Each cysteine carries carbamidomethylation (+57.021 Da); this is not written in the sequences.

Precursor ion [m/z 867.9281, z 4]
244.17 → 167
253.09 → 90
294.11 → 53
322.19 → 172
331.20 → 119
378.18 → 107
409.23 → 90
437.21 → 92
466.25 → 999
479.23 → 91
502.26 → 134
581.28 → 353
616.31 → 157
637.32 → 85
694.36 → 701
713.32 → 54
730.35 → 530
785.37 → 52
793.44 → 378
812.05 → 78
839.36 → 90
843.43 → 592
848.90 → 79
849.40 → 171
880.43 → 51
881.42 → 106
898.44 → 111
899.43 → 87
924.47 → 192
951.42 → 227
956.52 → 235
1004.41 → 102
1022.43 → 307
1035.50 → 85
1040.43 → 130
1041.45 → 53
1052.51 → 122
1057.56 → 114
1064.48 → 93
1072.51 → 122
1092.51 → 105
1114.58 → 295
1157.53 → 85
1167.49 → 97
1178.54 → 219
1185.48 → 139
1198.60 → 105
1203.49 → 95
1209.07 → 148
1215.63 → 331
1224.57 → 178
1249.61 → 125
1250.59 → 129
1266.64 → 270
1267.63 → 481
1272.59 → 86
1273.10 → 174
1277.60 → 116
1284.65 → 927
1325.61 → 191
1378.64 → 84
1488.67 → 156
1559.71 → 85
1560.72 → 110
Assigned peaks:
b_3+: 322.19
y_3+: 409.23
b_4+: 437.21
y_4+: 466.25
y_5+: 581.28
y_6+: 694.36
b_7+: 785.37
y_7+: 793.44
y_15++: 848.90
y_15++ iso1: 849.40
b_8-H2O+: 880.43
b_8-NH3+: 881.42
b_8+: 898.44
y_8+: 924.47
y_9-NH3+: 1035.50
y_9+: 1052.51
y_11+: 1224.57
y_12+: 1325.61
b_25-H2O++: 1378.64
y_13+: 1488.67
y_14+: 1559.71
y_14+ iso1: 1560.72
Top hit: ALHDNFSIKEGLMTTIHAYTGDQMVLDGPHR isolated at M+1
P(correct): 0.40
Competing matches: ALHDN[Deamidated]FSIKEGLMTTIHAYTGDQMVLDGPHR, 0.05; none of these, 0.55
Neutral mass: 3467.683 Da (M+1 peak)

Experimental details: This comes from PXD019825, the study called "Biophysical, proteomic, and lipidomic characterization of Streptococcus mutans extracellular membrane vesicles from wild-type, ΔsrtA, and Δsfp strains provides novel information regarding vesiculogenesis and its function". Source organism: Streptococcus mutans serotype C. Conditions of this sample: material: cytoplasmic membrane; medium: Terleckyj defined medium; genotype: srtA deletion. The peptides result from digestion with trypsin. MS instrument: Q Exactive HF.